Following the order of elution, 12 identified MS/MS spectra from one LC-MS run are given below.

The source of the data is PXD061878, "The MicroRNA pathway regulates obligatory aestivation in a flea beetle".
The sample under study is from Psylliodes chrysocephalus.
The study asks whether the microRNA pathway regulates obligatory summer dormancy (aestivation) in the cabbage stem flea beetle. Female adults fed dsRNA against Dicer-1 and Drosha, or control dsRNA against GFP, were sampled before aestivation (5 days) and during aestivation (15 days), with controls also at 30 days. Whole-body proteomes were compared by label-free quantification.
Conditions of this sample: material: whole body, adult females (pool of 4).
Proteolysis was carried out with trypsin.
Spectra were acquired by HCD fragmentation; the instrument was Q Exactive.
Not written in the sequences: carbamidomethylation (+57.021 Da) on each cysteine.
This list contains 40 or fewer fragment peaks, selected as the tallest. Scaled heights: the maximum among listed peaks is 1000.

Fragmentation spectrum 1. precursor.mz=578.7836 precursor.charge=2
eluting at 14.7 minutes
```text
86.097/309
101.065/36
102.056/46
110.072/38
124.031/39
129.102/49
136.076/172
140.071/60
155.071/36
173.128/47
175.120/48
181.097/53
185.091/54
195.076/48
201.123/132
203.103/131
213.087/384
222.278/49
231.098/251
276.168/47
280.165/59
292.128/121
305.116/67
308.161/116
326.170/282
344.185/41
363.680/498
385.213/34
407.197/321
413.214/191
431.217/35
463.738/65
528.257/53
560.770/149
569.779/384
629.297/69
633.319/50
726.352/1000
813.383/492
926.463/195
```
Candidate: ETLSPTDHTR, very high
Mods: none
Marked peaks:
imm. L/I	86.097
a1	102.056
imm. H	110.072
internal-LS-CO	173.128
y1	175.120
internal-SP	185.091
internal-LS	201.123
a2	203.103
b2-H2O	213.087
b2	231.098
y2	276.168
b3-H2O	326.170
b3	344.185
y6++	363.680
y7++	407.197
b4	431.217
y8++	463.738
b5	528.257
precursor-H2O++	569.779
y5	629.297
y6	726.352
y7	813.383
y8	926.463

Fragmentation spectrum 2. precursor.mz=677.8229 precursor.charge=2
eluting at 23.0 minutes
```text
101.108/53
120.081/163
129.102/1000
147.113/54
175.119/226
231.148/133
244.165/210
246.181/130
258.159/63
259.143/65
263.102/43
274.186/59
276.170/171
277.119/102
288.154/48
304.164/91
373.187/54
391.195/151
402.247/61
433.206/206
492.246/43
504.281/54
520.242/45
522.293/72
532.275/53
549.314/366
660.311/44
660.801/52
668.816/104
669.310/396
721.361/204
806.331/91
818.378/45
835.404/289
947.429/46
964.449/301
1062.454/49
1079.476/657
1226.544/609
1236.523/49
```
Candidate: KFDENGDFQVR, very high
Mods: none
Marked peaks:
a1	101.108
imm. F	120.081
y1	175.119
b2-H2O	258.159
b2-NH3	259.143
internal-FD	263.102
y2	274.186
b2	276.170
b3-H2O	373.187
b3	391.195
y3	402.247
a4	492.246
b4	520.242
y4	549.314
precursor-H2O++	668.816
precursor-NH3++	669.310
y6	721.361
b7	806.331
y7-NH3	818.378
y7	835.404
y8-NH3	947.429
y8	964.449
y9-NH3	1062.454
y9	1079.476
y10	1226.544

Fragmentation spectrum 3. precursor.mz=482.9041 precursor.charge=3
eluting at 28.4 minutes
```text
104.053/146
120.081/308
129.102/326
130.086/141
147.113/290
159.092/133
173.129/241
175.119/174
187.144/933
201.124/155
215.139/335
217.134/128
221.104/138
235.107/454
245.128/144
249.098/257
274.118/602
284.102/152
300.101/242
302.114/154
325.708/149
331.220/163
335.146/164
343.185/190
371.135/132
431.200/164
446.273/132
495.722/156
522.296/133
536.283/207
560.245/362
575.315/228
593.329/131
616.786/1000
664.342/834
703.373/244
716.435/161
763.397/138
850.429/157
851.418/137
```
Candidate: TLIEEGGDWDRR, very high
Mods: none
Marked peaks:
imm. W	159.092
y1	175.119
a2	187.144
b2	215.139
y2	331.220
y7++	431.200
y8++	495.722
y9++	560.245
y10++	616.786

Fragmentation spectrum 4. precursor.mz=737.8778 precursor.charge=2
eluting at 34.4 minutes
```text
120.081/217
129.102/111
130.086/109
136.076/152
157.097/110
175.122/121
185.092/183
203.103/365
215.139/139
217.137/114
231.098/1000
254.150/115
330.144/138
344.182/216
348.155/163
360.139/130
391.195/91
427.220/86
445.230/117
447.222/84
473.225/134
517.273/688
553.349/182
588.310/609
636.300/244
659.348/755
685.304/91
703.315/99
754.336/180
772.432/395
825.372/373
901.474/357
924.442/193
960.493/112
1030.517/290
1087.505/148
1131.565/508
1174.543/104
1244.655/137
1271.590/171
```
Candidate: TEITEELAAPTGSR, high
Mods: none
Marked peaks:
a2	203.103
internal-IT	215.139
b2	231.098
b3	344.182
internal-TEE	360.139
b4-H2O	427.220
b4	445.230
internal-EITE	473.225
y5	517.273
y6	588.310
y7	659.348
b6-H2O	685.304
b6	703.315
y8	772.432
y9	901.474
y10	1030.517
y11	1131.565
y12	1244.655

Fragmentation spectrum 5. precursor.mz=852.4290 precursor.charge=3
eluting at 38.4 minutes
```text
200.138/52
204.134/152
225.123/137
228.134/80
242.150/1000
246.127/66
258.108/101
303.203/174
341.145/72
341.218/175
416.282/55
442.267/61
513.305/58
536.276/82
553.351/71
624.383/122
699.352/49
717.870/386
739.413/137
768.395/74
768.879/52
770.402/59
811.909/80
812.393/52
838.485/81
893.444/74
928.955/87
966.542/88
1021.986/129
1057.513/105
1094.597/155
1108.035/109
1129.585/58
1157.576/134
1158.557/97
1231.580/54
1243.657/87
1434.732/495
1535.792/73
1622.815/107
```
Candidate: IQVTAGEAYSTPNEGAQVDAHIVGK, very high
Mods: none
Marked peaks:
internal-QV-CO	200.138
y2	204.134
b2-NH3	225.123
internal-QV	228.134
b2	242.150
internal-AGE	258.108
y3	303.203
internal-PNE	341.145
b3	341.218
b4	442.267
b5	513.305
y5	553.351
y6	624.383
y14++	717.870
y7	739.413
y15++	768.395
b8	770.402
y16++	811.909
y8	838.485
y17++	893.444
y18++	928.955
y9	966.542
y20++	1021.986
y21++	1057.513
y11	1094.597
y22++	1108.035
y23++	1157.576
y14	1434.732
y15	1535.792
y16	1622.815

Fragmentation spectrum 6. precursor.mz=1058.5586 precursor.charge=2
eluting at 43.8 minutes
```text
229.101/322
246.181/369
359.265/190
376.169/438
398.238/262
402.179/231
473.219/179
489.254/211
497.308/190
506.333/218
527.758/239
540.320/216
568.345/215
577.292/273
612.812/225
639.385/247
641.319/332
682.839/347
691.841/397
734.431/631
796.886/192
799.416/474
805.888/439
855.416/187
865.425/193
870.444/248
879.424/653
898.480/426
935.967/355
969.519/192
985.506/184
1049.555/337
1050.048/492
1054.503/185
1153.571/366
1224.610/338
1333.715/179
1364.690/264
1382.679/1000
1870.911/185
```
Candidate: RGHVFEEAQVAGTPMFIVK, very high
Mods: none
Marked peaks:
internal-PM	229.101
y2	246.181
y3	359.265
internal-PMF	376.169
internal-PMFI	489.254
y4	506.333
b9++	527.758
b10++	577.292
b11++	612.812
b12++	641.319
b13-H2O++	682.839
b13++	691.841
y6	734.431
b15-H2O++	796.886
b15++	805.888
b7	855.416
b16++	879.424
b17++	935.967
b18++	985.506
precursor-H2O++	1049.555
precursor-NH3++	1050.048
b9	1054.503
b10	1153.571
b11	1224.610
b13-H2O	1364.690
b13	1382.679
b17	1870.911

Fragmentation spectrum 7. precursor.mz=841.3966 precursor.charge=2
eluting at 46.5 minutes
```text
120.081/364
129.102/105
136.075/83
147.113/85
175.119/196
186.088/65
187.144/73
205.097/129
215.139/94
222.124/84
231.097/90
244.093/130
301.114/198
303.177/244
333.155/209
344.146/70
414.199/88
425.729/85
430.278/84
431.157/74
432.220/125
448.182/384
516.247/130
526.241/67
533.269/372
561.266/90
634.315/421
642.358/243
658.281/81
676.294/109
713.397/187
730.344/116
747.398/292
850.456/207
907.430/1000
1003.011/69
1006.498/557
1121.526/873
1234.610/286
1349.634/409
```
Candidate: FGQDLDVCLTTEQR, very high
Mods: only the fixed ones
Marked peaks:
imm. F	120.081
y1	175.119
internal-GQ	186.088
internal-LT-CO	187.144
b2	205.097
internal-LT	215.139
internal-TE	231.097
internal-QD	244.093
internal-GQD	301.114
y2	303.177
b3	333.155
internal-DLD	344.146
internal-GQDL	414.199
b4-NH3	431.157
y3	432.220
b4	448.182
y4-NH3	516.247
y4	533.269
b5	561.266
y5	634.315
b6-H2O	658.281
b6	676.294
y12-H2O++	730.344
y6	747.398
y7	907.430
y8	1006.498
y9	1121.526
y10	1234.610
y11	1349.634
Likely co-fragmented peptide: SSTGSVHWQASEGVFLHAPDLAAR (3+), giving y4 430.278, y6 642.358, y7 713.397, y8 850.456

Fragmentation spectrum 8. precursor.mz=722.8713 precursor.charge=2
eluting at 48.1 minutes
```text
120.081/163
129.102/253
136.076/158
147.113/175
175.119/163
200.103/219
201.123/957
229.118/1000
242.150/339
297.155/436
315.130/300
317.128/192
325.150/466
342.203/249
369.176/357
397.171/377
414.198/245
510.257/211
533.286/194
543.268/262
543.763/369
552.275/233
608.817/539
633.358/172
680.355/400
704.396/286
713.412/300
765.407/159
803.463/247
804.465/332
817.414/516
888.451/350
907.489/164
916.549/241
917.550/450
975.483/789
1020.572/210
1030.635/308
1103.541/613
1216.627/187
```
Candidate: DIIQSAHFLNMR, very high
Mods: none
Marked peaks:
imm. F	120.081
y1	175.119
a2	201.123
b2	229.118
internal-IQ	242.150
b3	342.203
y4	533.286
y9-H2O++	543.268
y9-NH3++	543.763
y9++	552.275
y10++	608.817
y5	680.355
y6	817.414
y7	888.451
y8	975.483
y9	1103.541
y10	1216.627
Likely co-fragmented peptide: QADVIIVAGTLTNK (2+), giving y1 147.113, b2 200.103, b3 315.130, b4 414.198, y6 633.358, y7 704.396, y8 803.463, y9 916.549

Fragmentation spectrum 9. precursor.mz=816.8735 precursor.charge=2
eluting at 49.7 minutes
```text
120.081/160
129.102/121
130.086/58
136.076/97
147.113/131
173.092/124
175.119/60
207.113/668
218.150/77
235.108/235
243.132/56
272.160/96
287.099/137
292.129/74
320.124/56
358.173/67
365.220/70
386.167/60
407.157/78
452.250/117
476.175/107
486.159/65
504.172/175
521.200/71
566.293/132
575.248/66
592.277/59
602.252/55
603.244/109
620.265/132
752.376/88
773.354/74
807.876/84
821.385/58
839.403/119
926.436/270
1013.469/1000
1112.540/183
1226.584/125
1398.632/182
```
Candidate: SFGDNVSSSWNSFAK, high
Mods: none
Marked peaks:
imm. F	120.081
y1-H2O	129.102
y1-NH3	130.086
y1	147.113
a2	207.113
y2	218.150
b2	235.108
internal-GDN	287.099
b3	292.129
internal-FGD	320.124
y3	365.220
internal-GDNV	386.167
b4	407.157
y4	452.250
b5-NH3	504.172
b5	521.200
y5	566.293
a6	592.277
b6-H2O	602.252
b6-NH3	603.244
b6	620.265
y6	752.376
y14++	773.354
y7	839.403
y8	926.436
y9	1013.469
y10	1112.540
y11	1226.584
y13	1398.632

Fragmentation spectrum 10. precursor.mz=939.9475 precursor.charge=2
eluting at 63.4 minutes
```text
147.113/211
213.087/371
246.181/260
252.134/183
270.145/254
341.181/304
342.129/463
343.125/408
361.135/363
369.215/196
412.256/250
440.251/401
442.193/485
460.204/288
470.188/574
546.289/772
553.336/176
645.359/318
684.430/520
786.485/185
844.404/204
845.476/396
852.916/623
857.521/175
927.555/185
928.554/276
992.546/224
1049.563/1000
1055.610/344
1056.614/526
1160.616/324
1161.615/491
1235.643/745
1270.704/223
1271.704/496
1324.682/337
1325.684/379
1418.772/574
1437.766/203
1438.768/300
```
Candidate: SSPDEQWGFSLVGGADVK, very high
Mods: none
Marked peaks:
y1	147.113
y2	246.181
internal-PDE	342.129
internal-PDEQ	470.188
y6	546.289
y7	645.359
y16-NH3++	844.404
y9	845.476
y16++	852.916
y10	992.546
y11	1049.563
y12	1235.643

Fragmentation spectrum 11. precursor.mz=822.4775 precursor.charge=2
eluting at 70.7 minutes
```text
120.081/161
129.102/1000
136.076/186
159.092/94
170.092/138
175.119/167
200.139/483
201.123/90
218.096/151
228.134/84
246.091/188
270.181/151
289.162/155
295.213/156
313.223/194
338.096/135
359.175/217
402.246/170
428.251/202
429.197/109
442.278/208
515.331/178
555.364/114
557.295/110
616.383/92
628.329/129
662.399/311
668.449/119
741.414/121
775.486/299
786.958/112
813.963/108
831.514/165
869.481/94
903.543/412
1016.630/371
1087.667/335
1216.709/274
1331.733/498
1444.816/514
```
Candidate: AKLDEALQLFLLNR, very high
Mods: none
Marked peaks:
imm. F	120.081
y1	175.119
b2	200.139
internal-LN	228.134
y2	289.162
b3-H2O	295.213
b3	313.223
y3	402.246
b4	428.251
internal-LDEA	429.197
y4	515.331
b5	557.295
b6	628.329
y5	662.399
b7	741.414
y6	775.486
y13++	786.958
precursor-NH3++	813.963
b8	869.481
y7	903.543
y8	1016.630
y9	1087.667
y10	1216.709
y11	1331.733
y12	1444.816

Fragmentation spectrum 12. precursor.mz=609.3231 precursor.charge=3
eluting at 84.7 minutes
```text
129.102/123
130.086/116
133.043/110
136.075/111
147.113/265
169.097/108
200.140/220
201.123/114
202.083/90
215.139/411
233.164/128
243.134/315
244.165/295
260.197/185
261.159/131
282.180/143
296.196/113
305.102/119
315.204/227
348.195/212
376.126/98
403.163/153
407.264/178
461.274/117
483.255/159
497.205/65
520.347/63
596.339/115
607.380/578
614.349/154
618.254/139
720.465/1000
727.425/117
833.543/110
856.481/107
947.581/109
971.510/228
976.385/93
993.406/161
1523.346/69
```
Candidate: LECSQFNNIISLFLK, very high
Mods: only the fixed ones
Marked peaks:
y1-H2O	129.102
y1-NH3	130.086
imm. C(cam)	133.043
y1	147.113
internal-IS	201.123
a2	215.139
internal-LF-CO	233.164
b2	243.134
y2	260.197
internal-LF	261.159
internal-CSQ	376.126
b3	403.163
y3	407.264
internal-ISLF	461.274
y4	520.347
y10-NH3++	596.339
y5	607.380
b5	618.254
y6	720.465
y7	833.543
y8	947.581
b8-NH3	976.385
b8	993.406
Likely co-fragmented peptide: NSPAIIFIDELDAIAPK (3+), giving b2 202.083, y2 244.165, y3 315.204, b5 483.255, y6 614.349, y8 856.481, b9 971.510